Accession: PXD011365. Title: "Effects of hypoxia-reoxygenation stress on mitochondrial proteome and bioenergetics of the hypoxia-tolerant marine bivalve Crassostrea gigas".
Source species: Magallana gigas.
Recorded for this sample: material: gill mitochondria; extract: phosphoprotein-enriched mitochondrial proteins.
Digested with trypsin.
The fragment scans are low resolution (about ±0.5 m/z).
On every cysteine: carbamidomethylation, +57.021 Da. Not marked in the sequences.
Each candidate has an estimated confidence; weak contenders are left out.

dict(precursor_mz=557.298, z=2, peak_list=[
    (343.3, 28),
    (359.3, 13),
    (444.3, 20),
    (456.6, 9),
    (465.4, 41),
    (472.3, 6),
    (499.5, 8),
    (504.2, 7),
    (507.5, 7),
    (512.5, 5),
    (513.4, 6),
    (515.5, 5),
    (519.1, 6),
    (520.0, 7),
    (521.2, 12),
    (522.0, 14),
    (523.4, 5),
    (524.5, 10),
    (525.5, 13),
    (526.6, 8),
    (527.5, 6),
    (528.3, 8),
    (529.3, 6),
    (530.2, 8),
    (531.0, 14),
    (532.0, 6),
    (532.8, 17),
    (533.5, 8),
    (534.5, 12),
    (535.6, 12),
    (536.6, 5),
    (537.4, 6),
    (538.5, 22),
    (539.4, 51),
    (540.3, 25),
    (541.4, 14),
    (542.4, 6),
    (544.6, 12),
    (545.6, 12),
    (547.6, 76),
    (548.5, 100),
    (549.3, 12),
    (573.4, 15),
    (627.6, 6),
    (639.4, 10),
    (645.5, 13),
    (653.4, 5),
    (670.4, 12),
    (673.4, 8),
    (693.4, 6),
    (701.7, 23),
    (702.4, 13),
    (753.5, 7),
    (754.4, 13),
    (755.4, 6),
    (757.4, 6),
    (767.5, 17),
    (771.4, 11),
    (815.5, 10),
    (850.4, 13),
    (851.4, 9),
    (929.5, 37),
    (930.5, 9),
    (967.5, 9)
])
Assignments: 343.3 is y3+ +PVK, 444.3 is y4+ +T, 573.4 is y5+ +E, 815.5 is y7+ +NQ, 929.5 is y8+ +N, 465.4 is y8++, 522.0 is y9++ +I, 670.4 is b6+, 771.4 is b7+ +T, 967.5 is b9+ +PV, 523.4 is b5-H2O+, 653.4 is b6-NH3+, 753.5 is b7-H2O+, 754.4 is b7-NH3+, 850.4 is b8-H2O+, 548.5 is p-H2O++, 755.4 is b7-NH3+ 13C, 930.5 is y8+ 13C
Best candidate: AINNQETPVK (0.99)
Formula: C47H80N14O17
Intensity explained: 38%
Cleavages seen: 7 of 9